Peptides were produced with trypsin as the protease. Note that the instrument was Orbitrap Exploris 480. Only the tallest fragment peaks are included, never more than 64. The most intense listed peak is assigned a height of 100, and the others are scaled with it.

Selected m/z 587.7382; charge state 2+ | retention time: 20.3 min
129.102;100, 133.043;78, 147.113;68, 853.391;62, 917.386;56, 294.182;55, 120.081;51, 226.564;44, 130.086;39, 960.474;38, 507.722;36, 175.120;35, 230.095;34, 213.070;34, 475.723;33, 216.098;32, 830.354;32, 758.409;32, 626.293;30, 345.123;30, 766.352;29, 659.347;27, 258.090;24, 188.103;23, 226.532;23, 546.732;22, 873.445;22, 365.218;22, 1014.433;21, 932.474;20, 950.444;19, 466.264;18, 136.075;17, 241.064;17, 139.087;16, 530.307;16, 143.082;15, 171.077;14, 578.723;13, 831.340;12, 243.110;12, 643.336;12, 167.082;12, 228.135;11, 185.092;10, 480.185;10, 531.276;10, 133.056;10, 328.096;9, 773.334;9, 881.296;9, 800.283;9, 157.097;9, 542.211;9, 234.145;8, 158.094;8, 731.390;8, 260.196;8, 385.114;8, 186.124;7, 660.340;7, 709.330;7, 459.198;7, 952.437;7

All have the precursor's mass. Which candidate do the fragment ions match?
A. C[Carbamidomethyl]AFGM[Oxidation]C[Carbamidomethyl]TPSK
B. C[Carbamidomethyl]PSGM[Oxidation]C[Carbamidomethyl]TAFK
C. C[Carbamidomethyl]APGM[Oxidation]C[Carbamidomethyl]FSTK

C[Carbamidomethyl]PSGM[Oxidation]C[Carbamidomethyl]TAFK, candidate B. Matches (b and y ions) = 4 for A, 14 for B and 3 for C.

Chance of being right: 0.99
Labelled peaks: 147.113 is y1 | 294.182 is y2 | 365.218 is y3 | 466.264 is y4 | 626.293 is y5 | 773.334 is y6 | 830.354 is y7 | 917.386 is y8 | 459.198 is y8²⁺ | 1014.433 is y9 | 507.722 is y9²⁺ | 258.090 is b2 | 345.123 is b3 | 881.296 is b8 | 129.102 is y1-H2O | 130.086 is y1-NH3 | 709.330 is y6-CH4SO | 766.352 is y7-CH4SO | 853.391 is y8-CH4SO | 950.444 is y9-CH4SO | 475.723 is y9-CH4SO²⁺ | 133.043 is a1 | 230.095 is a2 | 157.097 is internal-PS-CO | 167.082 is internal-PS-H2O | 185.092 is internal-PS | 120.081 is immonium F
Probably co-isolated: NTSDVEQINR (2+), giving 175.120 is y1 | 216.098 is b2 | 530.307 is y4 | 659.347 is y5 | 873.445 is y7 | 960.474 is y8